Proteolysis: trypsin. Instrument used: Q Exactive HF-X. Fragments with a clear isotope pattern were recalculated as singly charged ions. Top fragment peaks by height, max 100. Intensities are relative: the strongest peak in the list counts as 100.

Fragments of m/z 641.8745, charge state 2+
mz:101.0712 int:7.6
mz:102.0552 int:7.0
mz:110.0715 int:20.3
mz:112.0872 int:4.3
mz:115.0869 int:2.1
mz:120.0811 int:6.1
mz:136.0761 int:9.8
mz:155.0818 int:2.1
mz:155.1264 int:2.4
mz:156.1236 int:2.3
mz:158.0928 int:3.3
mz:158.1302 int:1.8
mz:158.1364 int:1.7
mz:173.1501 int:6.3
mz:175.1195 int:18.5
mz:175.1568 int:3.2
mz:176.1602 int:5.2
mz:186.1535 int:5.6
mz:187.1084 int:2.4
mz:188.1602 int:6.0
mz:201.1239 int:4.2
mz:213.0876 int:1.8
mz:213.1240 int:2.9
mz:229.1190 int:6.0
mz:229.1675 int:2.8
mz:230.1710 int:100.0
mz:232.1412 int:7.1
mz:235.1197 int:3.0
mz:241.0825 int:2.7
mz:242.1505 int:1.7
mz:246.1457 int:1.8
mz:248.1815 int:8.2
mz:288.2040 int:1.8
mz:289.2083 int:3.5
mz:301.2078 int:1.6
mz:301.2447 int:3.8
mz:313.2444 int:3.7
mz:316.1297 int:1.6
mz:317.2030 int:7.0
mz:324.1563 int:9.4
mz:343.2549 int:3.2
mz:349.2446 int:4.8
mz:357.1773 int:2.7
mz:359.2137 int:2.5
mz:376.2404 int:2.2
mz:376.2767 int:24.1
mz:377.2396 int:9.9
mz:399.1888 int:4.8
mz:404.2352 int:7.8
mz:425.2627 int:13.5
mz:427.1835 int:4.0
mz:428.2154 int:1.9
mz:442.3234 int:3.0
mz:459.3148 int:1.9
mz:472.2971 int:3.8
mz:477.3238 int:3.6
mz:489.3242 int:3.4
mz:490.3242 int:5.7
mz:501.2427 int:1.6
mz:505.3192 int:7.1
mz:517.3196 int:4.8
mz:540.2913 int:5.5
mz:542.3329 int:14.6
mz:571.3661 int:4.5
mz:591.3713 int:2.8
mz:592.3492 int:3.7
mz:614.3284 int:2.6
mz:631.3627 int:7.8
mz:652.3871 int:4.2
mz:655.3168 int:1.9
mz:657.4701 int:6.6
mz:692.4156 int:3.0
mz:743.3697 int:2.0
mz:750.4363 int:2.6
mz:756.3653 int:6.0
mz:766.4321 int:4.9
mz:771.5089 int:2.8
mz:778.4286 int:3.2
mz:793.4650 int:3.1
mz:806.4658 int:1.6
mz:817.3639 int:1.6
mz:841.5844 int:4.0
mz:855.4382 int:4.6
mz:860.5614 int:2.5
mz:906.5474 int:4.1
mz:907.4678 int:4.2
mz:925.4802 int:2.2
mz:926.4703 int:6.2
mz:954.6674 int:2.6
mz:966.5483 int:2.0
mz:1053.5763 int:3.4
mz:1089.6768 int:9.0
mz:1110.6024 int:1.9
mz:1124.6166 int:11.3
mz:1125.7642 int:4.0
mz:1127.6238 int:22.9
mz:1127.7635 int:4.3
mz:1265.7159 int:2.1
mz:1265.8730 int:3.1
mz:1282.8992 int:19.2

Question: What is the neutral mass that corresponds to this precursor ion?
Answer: Computed: 1281.734 Da. Method: (m/z − 1.00728) × 2.

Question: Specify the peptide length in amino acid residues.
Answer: Peptide length = 7 residues.

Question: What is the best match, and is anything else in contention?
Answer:
1. [TMT6plex]-SSLNFEK[TMT6plex] - confident, 98%

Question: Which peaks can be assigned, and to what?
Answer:
376.2767  y1+
505.3192  y2+
652.3871  y3+
766.4321  y4+
966.5483  y6+
317.2030  b1+
404.2352  b2+
517.3196  b3+
631.3627  b4+
778.4286  b5+
907.4678  b6+
289.2083  a1+
376.2404  a2+
489.3242  a3+
750.4363  a5+
102.0552  Imm-E
120.0811  Imm-F
230.1710  tag ion